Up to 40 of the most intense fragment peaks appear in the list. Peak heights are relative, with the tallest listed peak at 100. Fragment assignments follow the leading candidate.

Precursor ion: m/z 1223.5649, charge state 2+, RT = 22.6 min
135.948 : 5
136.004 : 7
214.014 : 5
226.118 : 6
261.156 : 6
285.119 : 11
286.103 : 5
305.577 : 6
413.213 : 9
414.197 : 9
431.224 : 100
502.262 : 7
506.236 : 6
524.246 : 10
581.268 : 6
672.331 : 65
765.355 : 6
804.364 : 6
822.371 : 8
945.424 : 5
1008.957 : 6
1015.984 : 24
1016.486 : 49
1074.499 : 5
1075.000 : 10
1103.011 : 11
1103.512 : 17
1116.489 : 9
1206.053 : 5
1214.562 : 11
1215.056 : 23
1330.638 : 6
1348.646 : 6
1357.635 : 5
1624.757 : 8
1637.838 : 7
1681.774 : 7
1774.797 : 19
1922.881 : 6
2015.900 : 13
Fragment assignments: y4 431.22; y7 672.33; p-NH3 2+ 1215.06; b20 1774.80; y24 2+ iso1 1103.51; b23 2015.90; p-H2O 2+ 1214.56; int. P(ox)GN 285.12; y24 2+ 1103.01; b6 524.25; y23 2+ iso1 1075.00; y4-H2O 413.21; y12 1116.49; y4-NH3 414.20; y17 1624.76; b10 822.37; y5 502.26; y18 1681.77; b10-H2O 804.36; b15 1330.64; b7 581.27; int. PQ 226.12; y2 261.16; b9 765.36; y21 1922.88; b6-H2O 506.24; y14 1357.64; y10 945.42; y23 2+ 1074.50
Assignment: GPSGPQGPSGPP(ox)GP(ox)KGNSGEP(ox)GAP(ox)GNK - likely, 65%

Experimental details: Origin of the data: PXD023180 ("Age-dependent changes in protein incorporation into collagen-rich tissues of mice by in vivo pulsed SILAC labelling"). The sample analysed here came from Mus musculus. Sample details: treatment: pulsed SILAC heavy lysine diet. The proteins were cleaved with trypsin. Method used for fragmentation: HCD.